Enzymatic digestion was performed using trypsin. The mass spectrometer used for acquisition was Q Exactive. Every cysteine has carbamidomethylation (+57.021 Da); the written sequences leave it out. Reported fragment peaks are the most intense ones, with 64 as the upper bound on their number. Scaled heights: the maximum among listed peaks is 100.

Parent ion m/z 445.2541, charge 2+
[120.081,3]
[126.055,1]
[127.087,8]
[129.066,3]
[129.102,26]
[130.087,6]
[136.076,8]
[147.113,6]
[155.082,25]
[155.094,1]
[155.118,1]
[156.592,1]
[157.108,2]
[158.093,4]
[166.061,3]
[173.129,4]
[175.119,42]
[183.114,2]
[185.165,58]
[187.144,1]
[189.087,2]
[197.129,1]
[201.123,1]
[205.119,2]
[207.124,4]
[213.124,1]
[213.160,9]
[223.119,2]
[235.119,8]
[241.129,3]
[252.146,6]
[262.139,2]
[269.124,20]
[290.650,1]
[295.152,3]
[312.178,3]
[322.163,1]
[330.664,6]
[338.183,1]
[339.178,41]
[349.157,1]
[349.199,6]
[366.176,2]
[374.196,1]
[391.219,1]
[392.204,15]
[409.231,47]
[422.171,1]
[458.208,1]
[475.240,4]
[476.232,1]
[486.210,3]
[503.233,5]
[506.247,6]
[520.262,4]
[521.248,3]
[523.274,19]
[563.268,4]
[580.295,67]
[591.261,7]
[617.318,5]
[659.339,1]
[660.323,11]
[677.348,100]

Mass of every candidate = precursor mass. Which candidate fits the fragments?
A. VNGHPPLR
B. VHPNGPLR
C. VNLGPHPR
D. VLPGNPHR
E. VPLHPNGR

Select D (VLPGNPHR).

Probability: 99%
Ion assignments:
* 677.348 = y6
* 580.295 = y5
* 185.165 = a2
* 409.231 = y3
* 175.119 = y1
* 339.178 = y6^2
* 155.082 = internal-PG
* 269.124 = internal-PGN
* 523.274 = y4
* 392.204 = y3-NH3
* 660.323 = y6-NH3
* 213.160 = b2
* 235.119 = internal-PH
* 127.087 = internal-PG-CO
* 330.664 = y6-NH3^2
* 506.247 = y4-NH3
* 503.233 = internal-PGNPH
* 158.093 = y1-NH3
* 207.124 = internal-PH-CO
* 563.268 = y5-NH3
* 312.178 = y2
* 295.152 = y2-NH3
* 262.139 = y4^2
* 366.176 = internal-PGNP
* 157.108 = y1-H2O
* 391.219 = y3-H2O
* 290.650 = y5^2